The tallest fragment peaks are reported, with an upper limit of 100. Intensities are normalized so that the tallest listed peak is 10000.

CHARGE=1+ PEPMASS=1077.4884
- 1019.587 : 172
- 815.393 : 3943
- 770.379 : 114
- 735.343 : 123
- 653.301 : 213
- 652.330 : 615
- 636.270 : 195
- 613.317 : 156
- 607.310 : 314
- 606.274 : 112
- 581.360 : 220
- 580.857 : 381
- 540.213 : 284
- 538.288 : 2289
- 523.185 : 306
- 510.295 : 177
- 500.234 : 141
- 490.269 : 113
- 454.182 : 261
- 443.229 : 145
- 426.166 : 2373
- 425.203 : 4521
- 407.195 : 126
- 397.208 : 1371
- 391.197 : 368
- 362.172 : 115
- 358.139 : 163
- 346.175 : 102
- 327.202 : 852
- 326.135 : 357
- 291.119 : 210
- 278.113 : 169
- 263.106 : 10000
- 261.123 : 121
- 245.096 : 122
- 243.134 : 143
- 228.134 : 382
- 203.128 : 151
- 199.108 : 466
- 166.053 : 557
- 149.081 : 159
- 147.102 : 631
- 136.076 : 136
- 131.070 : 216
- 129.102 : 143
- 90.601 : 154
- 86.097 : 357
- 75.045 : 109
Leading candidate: (-17.03)-QDVVLNYPM(+15.99) (confident, 99%)
Mods: cyclisation to pyroglutamate on the N-terminus and oxidation on M9
Matched intensity: 88%
Protein: 116 kDa U5 small nuclear ribonucleoprotein component (EFTUD2, Q15029)
Protein positions: 964-972
Species: Homo sapiens
Measured neutral mass: 1076.481 Da
Residues whose order the peaks leave open: Q1-V3
Peak annotations: imm L/I (86.10); imm Y (136.08); y1 (166.05); y2-CH4SO (199.11); LN internal (228.13); y2-H2O (245.10); YP internal (261.12); y2 (263.11); NY internal (278.11); b3 (326.14); VLN internal (327.20); y3-CH4SO (362.17); LNY internal (391.20); a4 (397.21); b4-H2O (407.20); b4 (425.20); y3 (426.17); VLNY internal (490.27); a5 (510.30); y4-NH3 (523.19); b5 (538.29); y4 (540.21); y5-NH3 (636.27); b6 (652.33); y5 (653.30); y6-NH3 (735.34); b7 (815.39)

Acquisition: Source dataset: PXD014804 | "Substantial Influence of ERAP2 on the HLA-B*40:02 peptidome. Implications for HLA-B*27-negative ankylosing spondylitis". Biological source: Homo sapiens. Conditions of this sample: strain: HMy2.C1R transfected with HLA-B*40:02; material: B lymphoblastoid cells; extract: HLA class I-bound peptides (W6/32 immunoaffinity, acid elution). Prep note: protease digestion skipped. Fragmentation was carried out by HCD, with Q Exactive as the instrument.